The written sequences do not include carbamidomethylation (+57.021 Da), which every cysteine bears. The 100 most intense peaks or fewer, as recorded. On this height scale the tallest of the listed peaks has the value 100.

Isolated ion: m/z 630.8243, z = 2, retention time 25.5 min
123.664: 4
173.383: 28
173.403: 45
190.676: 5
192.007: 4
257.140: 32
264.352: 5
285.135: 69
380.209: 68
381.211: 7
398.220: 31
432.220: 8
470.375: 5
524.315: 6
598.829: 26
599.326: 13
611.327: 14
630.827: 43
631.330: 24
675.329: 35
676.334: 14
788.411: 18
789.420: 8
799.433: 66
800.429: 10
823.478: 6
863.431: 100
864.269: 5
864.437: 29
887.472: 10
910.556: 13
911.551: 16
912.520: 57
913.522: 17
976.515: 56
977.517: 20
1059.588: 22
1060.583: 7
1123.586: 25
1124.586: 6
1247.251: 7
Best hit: HFLPLTEM(ox)TR
Match confidence: 90%
Mods: oxidation on M8
Elemental formula: C56H89N15O16S
Monoisotopic mass: 1259.6332 Da
Share of listed intensity explained: 74%
Bonds covered: 3 of 9
Neutral mass: 1259.634 Da
Stretches of unproven order: P4-R10
Labelled peaks: 257.140 = a2, 285.135 = b2, 380.209 = b3-H2O, 381.211 = b3-H2O 13C, 398.220 = b3, 432.220 = y7++, 598.829 = parent-CH4SO++, 599.326 = parent-CH4SO++ 13C, 630.827 = parent++, 631.330 = parent++ 13C, 799.433 = y7-CH4SO, 863.431 = y7, 864.437 = y7 13C, 912.520 = y8-CH4SO, 913.522 = y8-CH4SO 13C, 976.515 = y8, 977.517 = y8 13C, 1059.588 = y9-CH4SO, 1060.583 = y9-CH4SO 13C, 1123.586 = y9, 1124.586 = y9 13C

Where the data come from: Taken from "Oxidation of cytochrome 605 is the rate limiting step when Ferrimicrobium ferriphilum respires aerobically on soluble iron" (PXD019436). Sample: Ferrimicrobium acidiphilum DSM 19497. Experimental condition: run type: fraction series; strain: DSM 19497; material: cells; fraction: basic reverse phase fraction 11. The enzyme used for digestion was trypsin. For these measurements the instrument was Orbitrap Fusion and fragmentation was done by HCD.